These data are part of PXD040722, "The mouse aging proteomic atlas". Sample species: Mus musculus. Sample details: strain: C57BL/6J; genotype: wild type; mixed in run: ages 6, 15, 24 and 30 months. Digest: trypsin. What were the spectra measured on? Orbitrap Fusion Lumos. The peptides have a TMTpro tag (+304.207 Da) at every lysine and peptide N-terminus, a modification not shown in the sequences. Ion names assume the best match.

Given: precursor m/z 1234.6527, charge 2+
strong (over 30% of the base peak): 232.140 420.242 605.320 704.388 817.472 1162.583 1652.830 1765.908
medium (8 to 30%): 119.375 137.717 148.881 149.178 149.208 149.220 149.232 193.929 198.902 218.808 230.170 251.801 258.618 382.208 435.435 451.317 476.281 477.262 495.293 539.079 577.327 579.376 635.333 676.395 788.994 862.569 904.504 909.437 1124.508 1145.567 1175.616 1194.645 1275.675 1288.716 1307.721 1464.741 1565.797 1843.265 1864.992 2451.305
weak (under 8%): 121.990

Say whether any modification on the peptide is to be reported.
No modifications to list.

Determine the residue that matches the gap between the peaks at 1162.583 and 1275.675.
A difference of 113.092 is observed; it matches leucine or isoleucine (L/I), residue mass 113.084.

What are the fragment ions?
y2: 232.140
y8: 909.437
y11: 1162.583
y12: 1275.675
b1: 420.242
b2: 477.262
b3: 605.320
b4: 704.388
b5: 817.472
b6: 904.504
b9-H2O: 1175.616
b10-H2O: 1288.716
a3: 577.327
a4: 676.395
PGVQ internal: 382.208
PGVQI internal: 495.293

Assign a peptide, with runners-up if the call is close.
  DGQVISTSTLPGVQISFSDGR (99%)

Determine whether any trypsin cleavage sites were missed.
No, none.

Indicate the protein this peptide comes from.
Titin (Ttn, A2ASS6), residues 42 to 62.

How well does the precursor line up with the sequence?
The mass error is +1.2 ppm, as the calculated m/z is 1234.6512.